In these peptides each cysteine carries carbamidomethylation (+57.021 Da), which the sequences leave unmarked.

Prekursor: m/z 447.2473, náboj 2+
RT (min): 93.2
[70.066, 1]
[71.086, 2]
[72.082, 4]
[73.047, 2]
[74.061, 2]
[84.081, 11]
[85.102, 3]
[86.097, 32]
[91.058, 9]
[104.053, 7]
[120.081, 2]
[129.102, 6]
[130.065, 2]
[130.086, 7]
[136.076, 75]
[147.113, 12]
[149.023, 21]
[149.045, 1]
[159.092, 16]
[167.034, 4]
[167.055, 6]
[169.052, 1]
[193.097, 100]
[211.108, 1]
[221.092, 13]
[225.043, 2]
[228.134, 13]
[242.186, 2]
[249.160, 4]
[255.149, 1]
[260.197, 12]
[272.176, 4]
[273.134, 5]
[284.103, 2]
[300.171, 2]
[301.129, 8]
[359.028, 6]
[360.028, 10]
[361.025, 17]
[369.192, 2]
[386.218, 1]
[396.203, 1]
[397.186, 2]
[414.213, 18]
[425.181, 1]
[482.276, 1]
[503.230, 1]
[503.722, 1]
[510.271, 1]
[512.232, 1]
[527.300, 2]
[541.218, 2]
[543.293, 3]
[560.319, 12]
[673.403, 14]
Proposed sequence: GYLNWLK
Conf.: good, 95%
Mods: none
Formula: C44H64N10O10
Intensity explained: 74%
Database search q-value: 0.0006
Precursor neutral mass: 892.480 Da
Residues whose order the peaks leave open: G1-Y2, N4-W5
Marked peaks: y1 (147.113) | y2 (260.197) | y4 (560.319) | y5 (673.403) | b2 (221.092) | y1-H2O (129.102) | y1-NH3 (130.086) | y2-H2O (242.186) | y4-NH3 (543.293) | a2 (193.097) | LN internal (228.134) | WL-CO internal (272.176) | NW-CO internal (273.134) | WL internal (300.171) | NW internal (301.129) | LNW internal (414.213) | LNWL internal (527.300) | imm. K-NH3 (84.081) | imm. L/I (86.097) | imm. Y (136.076) | imm. W (159.092)

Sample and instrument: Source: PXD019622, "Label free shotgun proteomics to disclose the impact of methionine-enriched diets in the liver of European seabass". The sample analysed here came from Dicentrarchus labrax. Cleavage enzyme: trypsin. The data come from Q Exactive.